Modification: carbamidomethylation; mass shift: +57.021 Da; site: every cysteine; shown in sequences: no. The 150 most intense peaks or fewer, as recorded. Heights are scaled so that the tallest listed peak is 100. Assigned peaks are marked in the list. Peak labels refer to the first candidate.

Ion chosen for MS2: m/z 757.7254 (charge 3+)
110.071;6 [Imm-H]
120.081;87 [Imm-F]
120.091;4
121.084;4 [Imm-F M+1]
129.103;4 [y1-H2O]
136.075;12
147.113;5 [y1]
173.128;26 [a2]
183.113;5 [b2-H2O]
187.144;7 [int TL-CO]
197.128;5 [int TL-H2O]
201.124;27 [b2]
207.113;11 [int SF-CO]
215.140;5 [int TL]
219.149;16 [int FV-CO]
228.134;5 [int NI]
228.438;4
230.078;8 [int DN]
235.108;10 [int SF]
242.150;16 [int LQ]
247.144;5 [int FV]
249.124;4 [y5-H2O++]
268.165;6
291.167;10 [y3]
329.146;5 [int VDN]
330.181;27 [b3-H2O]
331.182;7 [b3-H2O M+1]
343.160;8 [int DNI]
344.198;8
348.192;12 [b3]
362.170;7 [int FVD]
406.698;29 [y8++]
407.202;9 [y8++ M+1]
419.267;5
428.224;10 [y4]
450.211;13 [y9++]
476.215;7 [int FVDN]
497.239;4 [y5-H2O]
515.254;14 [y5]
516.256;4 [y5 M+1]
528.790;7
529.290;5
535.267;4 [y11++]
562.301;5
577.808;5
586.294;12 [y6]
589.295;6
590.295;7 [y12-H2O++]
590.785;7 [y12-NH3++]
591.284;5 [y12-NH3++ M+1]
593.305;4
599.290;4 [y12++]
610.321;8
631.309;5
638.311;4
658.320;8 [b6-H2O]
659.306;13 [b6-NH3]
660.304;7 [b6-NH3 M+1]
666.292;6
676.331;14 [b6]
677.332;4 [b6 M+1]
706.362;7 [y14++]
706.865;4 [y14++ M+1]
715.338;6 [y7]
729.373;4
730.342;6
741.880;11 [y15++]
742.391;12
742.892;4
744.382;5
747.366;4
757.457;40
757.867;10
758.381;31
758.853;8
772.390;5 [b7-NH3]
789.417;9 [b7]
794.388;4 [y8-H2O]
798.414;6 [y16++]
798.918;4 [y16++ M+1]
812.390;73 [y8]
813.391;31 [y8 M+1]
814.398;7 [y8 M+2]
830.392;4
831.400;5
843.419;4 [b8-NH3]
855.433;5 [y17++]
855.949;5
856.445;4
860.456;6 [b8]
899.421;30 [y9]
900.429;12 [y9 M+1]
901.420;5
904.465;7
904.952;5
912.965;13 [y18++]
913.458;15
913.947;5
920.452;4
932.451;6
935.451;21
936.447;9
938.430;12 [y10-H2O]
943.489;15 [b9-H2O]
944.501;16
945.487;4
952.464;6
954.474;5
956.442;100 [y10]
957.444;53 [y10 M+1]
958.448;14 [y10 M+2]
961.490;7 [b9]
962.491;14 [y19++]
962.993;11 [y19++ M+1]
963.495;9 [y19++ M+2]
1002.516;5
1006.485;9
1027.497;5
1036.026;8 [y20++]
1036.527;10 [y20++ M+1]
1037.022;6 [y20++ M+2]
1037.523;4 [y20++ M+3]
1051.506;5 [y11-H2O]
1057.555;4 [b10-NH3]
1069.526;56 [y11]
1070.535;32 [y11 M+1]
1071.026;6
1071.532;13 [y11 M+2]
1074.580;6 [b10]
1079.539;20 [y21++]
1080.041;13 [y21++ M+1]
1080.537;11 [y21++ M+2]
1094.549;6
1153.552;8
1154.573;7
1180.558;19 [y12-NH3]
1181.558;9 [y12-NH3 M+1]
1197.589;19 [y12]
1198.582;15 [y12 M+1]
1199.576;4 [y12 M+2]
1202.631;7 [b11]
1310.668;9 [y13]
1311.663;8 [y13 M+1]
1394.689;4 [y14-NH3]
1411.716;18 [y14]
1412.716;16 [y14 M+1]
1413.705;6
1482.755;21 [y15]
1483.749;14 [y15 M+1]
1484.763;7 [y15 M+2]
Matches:
1. ISFVDNIATLQLGSPEASHSGK (0.99)
Mods: none
Elemental formula: C99H159N27O34
Precursor error: +0.0 ppm
Precursor neutral mass: 2270.154 Da
Stretches of unproven order: S20-G21

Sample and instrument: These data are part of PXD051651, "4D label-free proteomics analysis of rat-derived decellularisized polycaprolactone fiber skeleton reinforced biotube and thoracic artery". Taxonomy: Rattus norvegicus. Experimental condition: material: decellularized polycaprolactone fiber reinforced biotube. Proteins were cut into peptides with trypsin. MS/MS on Orbitrap Fusion, fragmentation by HCD.